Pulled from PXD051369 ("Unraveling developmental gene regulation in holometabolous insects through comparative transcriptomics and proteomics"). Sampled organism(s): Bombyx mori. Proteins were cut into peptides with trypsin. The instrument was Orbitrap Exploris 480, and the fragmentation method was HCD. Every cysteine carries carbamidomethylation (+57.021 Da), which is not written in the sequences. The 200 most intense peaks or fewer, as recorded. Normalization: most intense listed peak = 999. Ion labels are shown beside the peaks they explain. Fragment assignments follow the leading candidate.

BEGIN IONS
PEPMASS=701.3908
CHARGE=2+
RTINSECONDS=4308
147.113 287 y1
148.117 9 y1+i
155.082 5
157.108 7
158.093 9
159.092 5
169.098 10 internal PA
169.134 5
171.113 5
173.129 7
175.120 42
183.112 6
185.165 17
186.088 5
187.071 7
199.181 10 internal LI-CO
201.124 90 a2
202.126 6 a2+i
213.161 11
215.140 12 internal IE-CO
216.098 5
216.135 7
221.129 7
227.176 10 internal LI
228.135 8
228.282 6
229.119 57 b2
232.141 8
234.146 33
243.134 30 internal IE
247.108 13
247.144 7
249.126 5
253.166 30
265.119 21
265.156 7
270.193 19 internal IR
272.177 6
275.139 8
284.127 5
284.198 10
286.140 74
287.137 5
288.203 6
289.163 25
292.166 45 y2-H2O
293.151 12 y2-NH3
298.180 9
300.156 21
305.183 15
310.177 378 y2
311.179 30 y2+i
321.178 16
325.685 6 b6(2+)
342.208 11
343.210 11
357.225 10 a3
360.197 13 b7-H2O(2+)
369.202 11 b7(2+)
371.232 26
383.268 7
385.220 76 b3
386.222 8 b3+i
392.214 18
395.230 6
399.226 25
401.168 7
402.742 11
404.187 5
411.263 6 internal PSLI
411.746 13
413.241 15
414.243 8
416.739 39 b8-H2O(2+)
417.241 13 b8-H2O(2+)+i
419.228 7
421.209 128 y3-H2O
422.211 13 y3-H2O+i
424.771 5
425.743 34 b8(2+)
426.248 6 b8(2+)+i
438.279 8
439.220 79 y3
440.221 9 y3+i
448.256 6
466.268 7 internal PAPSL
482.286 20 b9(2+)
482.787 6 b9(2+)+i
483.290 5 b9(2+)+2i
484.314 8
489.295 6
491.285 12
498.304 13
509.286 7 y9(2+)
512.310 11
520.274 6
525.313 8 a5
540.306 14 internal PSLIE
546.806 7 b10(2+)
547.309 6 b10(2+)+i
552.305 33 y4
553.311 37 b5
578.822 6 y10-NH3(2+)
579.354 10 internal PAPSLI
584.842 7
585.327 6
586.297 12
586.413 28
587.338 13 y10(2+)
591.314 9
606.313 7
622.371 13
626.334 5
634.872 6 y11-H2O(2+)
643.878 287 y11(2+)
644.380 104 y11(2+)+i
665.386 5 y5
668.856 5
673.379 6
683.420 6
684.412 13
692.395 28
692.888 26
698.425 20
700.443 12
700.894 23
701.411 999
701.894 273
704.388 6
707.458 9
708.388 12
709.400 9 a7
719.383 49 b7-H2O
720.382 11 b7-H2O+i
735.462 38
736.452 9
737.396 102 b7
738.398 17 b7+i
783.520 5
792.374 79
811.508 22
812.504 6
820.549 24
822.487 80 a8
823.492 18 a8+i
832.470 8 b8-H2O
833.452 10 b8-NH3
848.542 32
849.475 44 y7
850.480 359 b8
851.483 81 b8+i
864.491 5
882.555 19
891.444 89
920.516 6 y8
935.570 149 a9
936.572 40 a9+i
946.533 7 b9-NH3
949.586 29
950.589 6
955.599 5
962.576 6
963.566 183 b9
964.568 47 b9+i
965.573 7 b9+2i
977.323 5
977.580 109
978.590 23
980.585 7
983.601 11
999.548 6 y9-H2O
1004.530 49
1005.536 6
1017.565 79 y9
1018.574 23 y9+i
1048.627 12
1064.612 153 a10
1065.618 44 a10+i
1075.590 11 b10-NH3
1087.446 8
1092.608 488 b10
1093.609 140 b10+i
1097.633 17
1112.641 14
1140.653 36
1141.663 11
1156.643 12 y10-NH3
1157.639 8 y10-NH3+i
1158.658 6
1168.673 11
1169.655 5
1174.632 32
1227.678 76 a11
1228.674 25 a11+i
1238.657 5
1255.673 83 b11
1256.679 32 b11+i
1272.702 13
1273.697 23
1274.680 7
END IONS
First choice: DIRPAPSLIEYK (prob. 99%)
Theoretical neutral mass: 1400.7664 Da; Precursor error: +0.5 ppm; Matched intensity: 59%; Cleavages seen: 11 of 11; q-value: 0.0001; From protein: Uncharacterized protein (A0A8R2QU40); Taxon: Bombyx mori; Stretches of unproven order: none
Likely co-fragmented peptide: VEGLIVGEDVASSK/2 at m/z 701.88, with y2 234.146, b3 286.140, y3 321.178, y4 392.214, b4 399.226, y5 491.285, b5 512.310, y6 606.313, y8 792.374, y9 891.444, y10 1004.530, y12 1174.632